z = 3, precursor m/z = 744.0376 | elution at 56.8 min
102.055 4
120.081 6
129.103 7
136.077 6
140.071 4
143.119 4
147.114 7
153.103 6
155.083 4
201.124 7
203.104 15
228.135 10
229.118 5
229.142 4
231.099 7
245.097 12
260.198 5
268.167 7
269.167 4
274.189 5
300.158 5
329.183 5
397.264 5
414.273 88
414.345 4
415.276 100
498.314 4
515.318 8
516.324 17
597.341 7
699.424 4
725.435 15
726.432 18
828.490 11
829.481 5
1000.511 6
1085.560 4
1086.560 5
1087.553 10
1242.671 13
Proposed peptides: {"TEGEFSGLEHESVPGVVESLK": "60%"}
Neutral mass: 2229.091 Da
Assigned peaks: 102.055 immonium E, 120.081 immonium F, 129.103 y1-H2O, 147.114 y1, 203.104 a2, 231.099 b2, 260.198 y2, 828.490 y8, 1000.511 y19^2

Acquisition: Sample: Saccharomyces cerevisiae. Sample conditions: material: mitochondria; genotype: wild type; method: Orbitrap Exploris 480, DDA positive mode. The protein sample was treated with trypsin for digestion. Fragmented using HCD.